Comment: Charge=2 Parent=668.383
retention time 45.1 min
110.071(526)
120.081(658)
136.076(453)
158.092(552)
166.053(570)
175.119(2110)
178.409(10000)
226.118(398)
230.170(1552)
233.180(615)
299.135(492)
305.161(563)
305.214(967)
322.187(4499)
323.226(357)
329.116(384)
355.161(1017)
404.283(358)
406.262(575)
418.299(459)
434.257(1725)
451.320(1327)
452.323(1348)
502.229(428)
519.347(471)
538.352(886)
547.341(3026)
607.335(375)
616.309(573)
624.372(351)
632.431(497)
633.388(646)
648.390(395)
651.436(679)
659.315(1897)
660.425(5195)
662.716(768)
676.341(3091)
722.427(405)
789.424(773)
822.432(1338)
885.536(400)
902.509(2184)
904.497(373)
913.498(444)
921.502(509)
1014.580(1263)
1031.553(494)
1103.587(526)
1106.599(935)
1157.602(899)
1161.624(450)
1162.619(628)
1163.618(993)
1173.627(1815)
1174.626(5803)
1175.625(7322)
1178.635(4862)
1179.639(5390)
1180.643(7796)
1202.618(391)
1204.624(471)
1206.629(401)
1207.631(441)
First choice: [+304.2071]-ELIPGAEFR
Match confidence: 0.99
Backbone bonds with an ion: 6 of 8
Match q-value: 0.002
Source protein: Translation initiation factor eIF2 assembly protein (CDC123, O75794)
Protein positions: 171-179
Species: Homo sapiens
Measured neutral mass: 1334.751 Da
Peptide ends: one end was not made by the enzyme
Stretches of unproven order: P4-A6
Identified fragments: immonium F 120.08; y1-NH3 158.09; y1 175.12; PGA internal 226.12; y2-NH3 305.16; cleaved tag 305.21; y2 322.19; PGAE internal 355.16; a1 406.26; b1 434.26; PGAEF internal 502.23; a2 519.35; b2 547.34; a3 632.43; y6-NH3 659.32; b3 660.43; y6 676.34; y7 789.42; b6 885.54; y8 902.51; b7 1014.58

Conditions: Sample organism: Homo sapiens. Sample details: strain: HCT116; material: cell lysate; extract: soluble fraction after 48-58 °C heat gradient; multiplexed treatments: water control, O-acetyl-ADP-ribose, ADP-ribose, nicotinamide, NAD, AMP (1 mM each). The peptides result from digestion with trypsin. How were the spectra acquired? On Orbitrap Fusion Lumos, using HCD.